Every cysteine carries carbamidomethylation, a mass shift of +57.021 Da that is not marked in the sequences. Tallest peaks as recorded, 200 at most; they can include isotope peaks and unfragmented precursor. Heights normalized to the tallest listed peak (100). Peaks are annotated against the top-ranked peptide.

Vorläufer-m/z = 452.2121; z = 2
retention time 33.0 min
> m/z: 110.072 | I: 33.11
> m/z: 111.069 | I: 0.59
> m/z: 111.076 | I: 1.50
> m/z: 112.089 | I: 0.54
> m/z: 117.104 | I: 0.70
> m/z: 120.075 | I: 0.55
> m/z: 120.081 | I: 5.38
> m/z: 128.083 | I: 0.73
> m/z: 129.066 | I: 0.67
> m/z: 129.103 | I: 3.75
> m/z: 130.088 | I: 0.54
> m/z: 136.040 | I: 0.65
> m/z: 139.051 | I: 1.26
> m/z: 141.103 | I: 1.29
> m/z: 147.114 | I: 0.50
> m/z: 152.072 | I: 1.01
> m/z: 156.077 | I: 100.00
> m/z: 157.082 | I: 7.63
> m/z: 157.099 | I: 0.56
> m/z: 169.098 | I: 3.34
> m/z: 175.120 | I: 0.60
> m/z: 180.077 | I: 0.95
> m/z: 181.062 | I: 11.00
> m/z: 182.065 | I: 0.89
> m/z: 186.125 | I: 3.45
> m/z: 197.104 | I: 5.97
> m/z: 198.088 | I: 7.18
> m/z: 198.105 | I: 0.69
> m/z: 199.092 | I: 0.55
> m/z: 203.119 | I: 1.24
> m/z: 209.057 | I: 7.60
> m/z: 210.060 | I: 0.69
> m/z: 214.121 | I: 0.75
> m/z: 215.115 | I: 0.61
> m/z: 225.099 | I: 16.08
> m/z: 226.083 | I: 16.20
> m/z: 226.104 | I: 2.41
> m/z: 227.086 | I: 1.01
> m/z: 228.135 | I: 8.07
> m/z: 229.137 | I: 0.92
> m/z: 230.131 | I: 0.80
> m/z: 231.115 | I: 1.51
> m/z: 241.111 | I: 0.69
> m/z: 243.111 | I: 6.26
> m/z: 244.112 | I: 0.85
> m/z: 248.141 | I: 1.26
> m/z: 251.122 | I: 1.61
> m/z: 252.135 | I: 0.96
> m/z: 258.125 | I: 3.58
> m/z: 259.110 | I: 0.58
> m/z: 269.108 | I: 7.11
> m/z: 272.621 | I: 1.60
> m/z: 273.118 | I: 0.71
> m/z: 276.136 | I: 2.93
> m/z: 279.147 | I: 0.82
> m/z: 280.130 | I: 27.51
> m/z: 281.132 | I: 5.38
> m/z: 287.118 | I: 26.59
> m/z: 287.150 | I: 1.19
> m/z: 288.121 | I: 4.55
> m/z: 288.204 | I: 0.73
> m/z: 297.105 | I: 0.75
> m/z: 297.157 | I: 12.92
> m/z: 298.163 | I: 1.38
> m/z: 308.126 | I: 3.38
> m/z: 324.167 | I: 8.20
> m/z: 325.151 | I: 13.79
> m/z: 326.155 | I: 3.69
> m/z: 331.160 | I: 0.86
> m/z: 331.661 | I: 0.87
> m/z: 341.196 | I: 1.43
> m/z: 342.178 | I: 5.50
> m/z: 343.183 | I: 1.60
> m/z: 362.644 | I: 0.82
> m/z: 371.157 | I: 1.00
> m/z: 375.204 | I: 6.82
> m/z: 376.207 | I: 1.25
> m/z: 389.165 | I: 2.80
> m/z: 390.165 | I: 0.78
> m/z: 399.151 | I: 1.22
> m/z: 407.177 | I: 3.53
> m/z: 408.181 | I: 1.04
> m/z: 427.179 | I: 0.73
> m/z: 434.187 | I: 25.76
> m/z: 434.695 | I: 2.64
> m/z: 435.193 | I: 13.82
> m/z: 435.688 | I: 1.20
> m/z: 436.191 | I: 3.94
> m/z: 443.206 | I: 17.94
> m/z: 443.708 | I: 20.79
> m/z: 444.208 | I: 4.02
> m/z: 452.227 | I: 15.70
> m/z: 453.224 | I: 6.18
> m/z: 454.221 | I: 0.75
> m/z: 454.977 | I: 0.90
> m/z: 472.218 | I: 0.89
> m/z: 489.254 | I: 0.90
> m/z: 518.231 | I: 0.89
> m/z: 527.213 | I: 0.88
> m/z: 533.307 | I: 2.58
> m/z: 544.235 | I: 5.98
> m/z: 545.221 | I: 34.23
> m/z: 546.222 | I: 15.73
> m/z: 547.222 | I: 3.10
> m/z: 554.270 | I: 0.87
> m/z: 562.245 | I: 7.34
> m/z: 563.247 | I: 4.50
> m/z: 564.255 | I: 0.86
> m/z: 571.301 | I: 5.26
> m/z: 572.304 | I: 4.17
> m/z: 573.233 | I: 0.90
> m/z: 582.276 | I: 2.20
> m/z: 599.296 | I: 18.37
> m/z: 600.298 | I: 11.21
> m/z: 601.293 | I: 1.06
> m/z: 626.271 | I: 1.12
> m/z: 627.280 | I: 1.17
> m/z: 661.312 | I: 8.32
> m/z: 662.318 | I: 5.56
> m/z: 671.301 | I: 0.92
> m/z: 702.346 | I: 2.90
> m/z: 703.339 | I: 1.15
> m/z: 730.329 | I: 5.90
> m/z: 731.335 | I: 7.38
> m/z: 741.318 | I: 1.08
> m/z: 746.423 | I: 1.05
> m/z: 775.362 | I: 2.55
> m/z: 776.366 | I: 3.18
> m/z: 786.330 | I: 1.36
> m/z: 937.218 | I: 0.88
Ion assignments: y(1) +H = 156.077, y(2) +M = 287.118, y(3) +F = 434.187, y(4) +Q = 562.245, y(5) +V = 661.312, y(5)++ = 331.160, y(6) +N = 775.362, b(2) +QN = 243.111, b(3) +V = 342.178, y(2)-H2O = 269.108, y(4)-H2O = 544.235, y(4)-NH3 = 545.221, b(2)-H2O = 225.099, b(2)-NH3 = 226.083, b(3)-H2O = 324.167, b(3)-NH3 = 325.151, b(5)-H2O = 599.296, b(6)-H2O = 730.329, a(2) = 215.115, p-H2O++ = 443.206, int NV-CO = 186.125, int NV = 214.121, int VQ = 228.135, int QF-CO = 248.141, int QF = 276.136, int VQF = 375.204, int QFM = 407.177, imm H = 110.072, imm F = 120.081, imm H 13C = 111.076, y(1) 13C = 157.082, b(2)-H2O 13C = 226.104, b(2)-NH3 13C = 227.086, int VQ 13C = 229.137, b(2) 13C = 244.112, y(2) 13C = 288.121, b(3)-NH3 13C = 326.155, b(3) 13C = 343.183, int VQF 13C = 376.207, int QFM 13C = 408.181, y(3) 13C = 435.193, y(3) 13C2 = 436.191, y(4)-NH3 13C = 546.222, y(4)-NH3 13C2 = 547.222, y(4) 13C = 563.247, y(4) 13C2 = 564.255, b(5)-H2O 13C = 600.298, y(5) 13C = 662.318
First choice: QNVQFMH (confident)
Mods: none | Monoisotopic mass: 902.4069 Da | Mass error: +3.1 ppm | Share of listed intensity explained: 68% | Protein's organism: Homo sapiens | Measured neutral mass: 902.410 Da

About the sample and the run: Organism: Homo sapiens. Fragmentation technique: HCD.